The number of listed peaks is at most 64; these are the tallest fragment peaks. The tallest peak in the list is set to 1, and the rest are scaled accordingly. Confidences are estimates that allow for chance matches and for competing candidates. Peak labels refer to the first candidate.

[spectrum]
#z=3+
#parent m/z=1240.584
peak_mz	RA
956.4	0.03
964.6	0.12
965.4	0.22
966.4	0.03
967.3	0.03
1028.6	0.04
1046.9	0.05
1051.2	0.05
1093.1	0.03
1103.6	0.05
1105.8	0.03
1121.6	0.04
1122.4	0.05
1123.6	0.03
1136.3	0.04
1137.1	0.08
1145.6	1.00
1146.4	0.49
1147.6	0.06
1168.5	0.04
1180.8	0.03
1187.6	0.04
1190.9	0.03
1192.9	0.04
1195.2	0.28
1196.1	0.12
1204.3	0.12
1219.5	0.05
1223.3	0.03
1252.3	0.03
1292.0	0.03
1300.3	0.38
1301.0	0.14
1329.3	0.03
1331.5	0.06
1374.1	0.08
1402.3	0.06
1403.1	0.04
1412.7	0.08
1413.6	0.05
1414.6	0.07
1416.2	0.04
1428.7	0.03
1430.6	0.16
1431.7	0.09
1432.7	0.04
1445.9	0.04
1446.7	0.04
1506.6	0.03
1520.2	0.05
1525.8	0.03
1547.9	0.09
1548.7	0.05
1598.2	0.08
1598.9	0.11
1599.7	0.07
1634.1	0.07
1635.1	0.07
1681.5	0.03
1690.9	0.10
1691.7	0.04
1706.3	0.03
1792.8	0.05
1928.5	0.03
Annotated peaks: 1145.6 -> y20^2, 1195.2 -> y21^2 +V, 1300.3 -> y23^2 +PI, 1374.1 -> y24^2 +F, 1547.9 -> y28^2, 1331.5 -> b13, 1430.6 -> b14 +V, 1412.7 -> b14-H2O, 964.6 -> y17^2 or b19-H2O^2, 1598.2 -> y29^2 or b30^2, 1431.7 -> b14+i
Assignment: QLVLATGM[Oxidation]SGFPIVPTYPGSESFQGTQC[Carbamidomethyl]HSSEYK, very likely, 90%
Molecular formula: C164H247N41O54S2 | Monoisotopic mass: 3718.7283 Da | Intensity explained: 43% | Cleavages seen: 5 of 33 | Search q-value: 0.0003 | Organism: Ceratopteris richardii

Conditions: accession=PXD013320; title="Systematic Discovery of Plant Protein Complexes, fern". The sample was prepared from Ceratopteris richardii. Experimental condition: run type: fraction series; material: frond extract; extract: native extract, size exclusion chromatography. Proteolytic enzyme: trypsin. Analysis was carried out on Orbitrap Fusion. Fragment tolerance: 0.5 m/z.